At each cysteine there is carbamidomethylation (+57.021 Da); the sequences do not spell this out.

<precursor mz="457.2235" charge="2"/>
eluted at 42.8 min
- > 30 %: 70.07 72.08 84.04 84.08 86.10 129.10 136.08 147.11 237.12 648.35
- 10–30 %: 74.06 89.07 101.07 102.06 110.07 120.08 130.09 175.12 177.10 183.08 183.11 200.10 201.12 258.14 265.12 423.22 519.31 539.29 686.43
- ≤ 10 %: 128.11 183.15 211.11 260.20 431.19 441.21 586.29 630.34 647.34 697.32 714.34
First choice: AQQYFEK
Confidence in the match: 99%
Modified residues: none
Elemental formula: C42H60N10O13
Monoisotopic mass: 912.4341 Da
Error: -1.8 ppm
Share of listed intensity explained: 42%
Backbone bonds with an ion: 4 of 6
From protein: Formin-binding protein 1 (Fnbp1, Q80TY0)
Stretches of unproven order: A1-Q2, F5-E6
Marked peaks:
| m/z | ion |
|---|---|
| 84.04 | immonium E-H2O |
| 84.08 | immonium K-NH3 |
| 101.07 | immonium Q |
| 102.06 | immonium E |
| 120.08 | immonium F |
| 129.10 | y1-H2O |
| 130.09 | y1-NH3 |
| 136.08 | immonium Y |
| 147.11 | y1 |
| 183.08 | b2-NH3 |
| 200.10 | b2 |
| 258.14 | y2-H2O |
| 423.22 | y3 |
| 586.29 | y4 |
| 697.32 | y5-NH3 |
| 714.34 | y5 |

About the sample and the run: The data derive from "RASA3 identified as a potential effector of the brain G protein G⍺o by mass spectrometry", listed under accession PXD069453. Sample: Mus musculus. Experimental condition: material: whole brain lysate immunoprecipitate; treatment: anti-Gαo IP, GTPγS; dose: 100 µM nucleotide; extract: gel plug in-gel tryptic digest. The proteins were cleaved with trypsin. Setup: Q Exactive Plus, HCD.